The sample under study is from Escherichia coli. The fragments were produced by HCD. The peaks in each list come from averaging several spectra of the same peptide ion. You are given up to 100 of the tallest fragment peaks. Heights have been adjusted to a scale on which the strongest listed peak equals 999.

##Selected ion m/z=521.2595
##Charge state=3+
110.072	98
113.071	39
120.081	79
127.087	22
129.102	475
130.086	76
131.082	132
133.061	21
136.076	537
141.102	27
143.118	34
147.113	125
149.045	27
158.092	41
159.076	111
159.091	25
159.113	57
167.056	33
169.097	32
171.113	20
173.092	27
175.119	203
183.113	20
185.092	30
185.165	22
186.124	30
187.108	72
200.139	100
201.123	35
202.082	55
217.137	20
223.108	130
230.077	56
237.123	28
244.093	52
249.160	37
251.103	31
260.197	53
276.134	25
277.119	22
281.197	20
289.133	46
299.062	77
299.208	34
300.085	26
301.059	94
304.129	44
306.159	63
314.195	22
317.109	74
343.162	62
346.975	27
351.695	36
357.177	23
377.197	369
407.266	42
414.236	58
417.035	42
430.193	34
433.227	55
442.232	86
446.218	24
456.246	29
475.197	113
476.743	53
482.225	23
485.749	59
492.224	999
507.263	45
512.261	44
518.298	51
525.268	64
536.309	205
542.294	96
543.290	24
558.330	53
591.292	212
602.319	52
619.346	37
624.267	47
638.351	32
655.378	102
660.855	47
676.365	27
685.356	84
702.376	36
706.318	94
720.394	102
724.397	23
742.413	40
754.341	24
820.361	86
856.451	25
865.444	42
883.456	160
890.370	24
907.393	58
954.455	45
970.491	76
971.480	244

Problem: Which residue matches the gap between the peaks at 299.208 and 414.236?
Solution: The difference is 115.028, which corresponds to aspartate (D), residue mass 115.027.

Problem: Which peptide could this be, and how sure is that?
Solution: AKVDQLSNDVN[Deamidated]AMR - very high

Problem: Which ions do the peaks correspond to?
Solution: 492.224 -> y4, 377.197 -> y3, 971.480 -> b9, 591.292 -> y5, 175.119 -> y1, 475.197 -> y4-NH3, 655.378 -> b6, 200.139 -> b2, 542.294 -> b5, 706.318 -> y6, 820.361 -> y7, 317.109 -> internal-SND, 525.268 -> b5-NH3, 306.159 -> y2, 343.162 -> internal-VDQ, 907.393 -> y8, 414.236 -> b4, 230.077 -> internal-ND, 202.082 -> internal-SN, 244.093 -> internal-DQ, 289.133 -> y2-NH3, 954.455 -> b9-NH3, 158.092 -> y1-NH3, 742.413 -> b7, 201.123 -> internal-LS, 299.208 -> b3, 430.193 -> internal-LSND, 638.351 -> b6-NH3, 456.246 -> internal-VDQL, 141.102 -> b3-H2O++, 856.451 -> b8, 543.290 -> b5 isotope, 890.370 -> y8-NH3, 357.177 -> internal-DQL, 724.397 -> b7-H2O, 183.113 -> b2-NH3, 281.197 -> b3-H2O

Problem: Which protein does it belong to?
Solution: Major outer membrane lipoprotein Lpp (lpp, P69776), residues 39 to 52.

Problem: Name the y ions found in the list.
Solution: y1, y2, y3, y4, y5, y6, y7 and y8.

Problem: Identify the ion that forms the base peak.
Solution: The signal at m/z 492.224 corresponds to y4, namely the last 4 residues (NAMR), charge 1+.